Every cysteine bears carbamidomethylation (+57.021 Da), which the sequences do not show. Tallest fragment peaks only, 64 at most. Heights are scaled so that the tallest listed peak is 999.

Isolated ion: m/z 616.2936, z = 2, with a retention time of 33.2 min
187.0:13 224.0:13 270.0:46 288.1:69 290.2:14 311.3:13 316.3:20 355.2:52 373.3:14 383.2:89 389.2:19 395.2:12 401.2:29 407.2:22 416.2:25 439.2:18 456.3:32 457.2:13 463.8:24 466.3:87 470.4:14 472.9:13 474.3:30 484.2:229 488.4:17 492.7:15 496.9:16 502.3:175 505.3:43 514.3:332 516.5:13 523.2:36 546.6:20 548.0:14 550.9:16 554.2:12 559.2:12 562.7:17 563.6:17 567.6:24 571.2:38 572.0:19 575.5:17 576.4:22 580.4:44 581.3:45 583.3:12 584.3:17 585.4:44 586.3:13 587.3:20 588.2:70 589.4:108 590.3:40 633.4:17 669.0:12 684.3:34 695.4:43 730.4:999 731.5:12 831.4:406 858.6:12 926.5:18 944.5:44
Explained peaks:
ion	m/z
b3-H2O	270.0
b3	288.1
b4-H2O	383.2
b4	401.2
y7^2	416.2
y8-H2O^2	463.8
a5	474.3
b5-H2O	484.2
b5	502.3
y9-H2O^2	514.3
y9^2	523.2
b6-H2O	581.3
y6	730.4
y6 13C	731.5
y7	831.4
y8	944.5
Rank 1: ADTLTPS[Formyl]EVDR (85%)
Precursor error: -0.1 ppm; Stretches of unproven order: A1-D2, P6-R11

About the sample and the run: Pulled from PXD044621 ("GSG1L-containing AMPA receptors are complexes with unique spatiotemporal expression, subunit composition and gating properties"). Derived from Rattus norvegicus. Sample details: material: brain membranes; extract: affinity purified protein complexes, in-gel tryptic digest. The proteins had been digested by trypsin. The spectra were recorded on LTQ Orbitrap Elite. Fragment tolerance: 0.5 m/z.